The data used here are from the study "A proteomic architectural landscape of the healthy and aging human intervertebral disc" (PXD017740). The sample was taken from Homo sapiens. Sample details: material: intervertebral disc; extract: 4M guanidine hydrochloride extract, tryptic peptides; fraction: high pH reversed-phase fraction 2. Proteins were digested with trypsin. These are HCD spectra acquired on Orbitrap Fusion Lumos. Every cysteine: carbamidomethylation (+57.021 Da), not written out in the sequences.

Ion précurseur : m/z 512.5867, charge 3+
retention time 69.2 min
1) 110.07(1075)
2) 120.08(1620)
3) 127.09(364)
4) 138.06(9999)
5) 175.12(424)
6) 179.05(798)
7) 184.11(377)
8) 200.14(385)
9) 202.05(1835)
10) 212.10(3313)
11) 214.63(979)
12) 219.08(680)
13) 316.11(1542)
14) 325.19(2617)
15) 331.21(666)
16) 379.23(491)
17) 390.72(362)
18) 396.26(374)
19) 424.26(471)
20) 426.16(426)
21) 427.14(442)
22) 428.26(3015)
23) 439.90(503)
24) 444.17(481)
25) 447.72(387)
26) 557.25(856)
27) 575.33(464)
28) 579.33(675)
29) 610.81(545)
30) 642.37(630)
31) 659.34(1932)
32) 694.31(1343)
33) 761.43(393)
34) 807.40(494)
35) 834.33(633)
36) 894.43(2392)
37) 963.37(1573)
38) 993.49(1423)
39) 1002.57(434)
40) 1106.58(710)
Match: AM(+15.99)PNLVSLHLQHC
Estimated probability: 99%
Runners-up: none close
PTMs: oxidation on M2
Mass error: -0.1 ppm
Protein: Chondroadherin (CHAD, O15335)
Taxon: Homo sapiens
Precursor neutral mass: 1534.738 Da
Peptide ends: one end was not made by the enzyme
Residues the ladder does not order: A1-M2, P3-N4
Marked peaks: 110.07: Imm-H | 179.05: y1 | 219.08: b2 | 316.11: y2 | 325.19: internal PNL | 424.26: internal PNLV | 426.16: y3-H2O | 427.14: y3-NH3 | 439.90: y11+++ | 444.17: y3 | 447.72: y7++ | 557.25: y4 | 659.34: y11++ | 694.31: y5 | 807.40: y6 | 894.43: y7 | 993.49: y8 | 1106.58: y9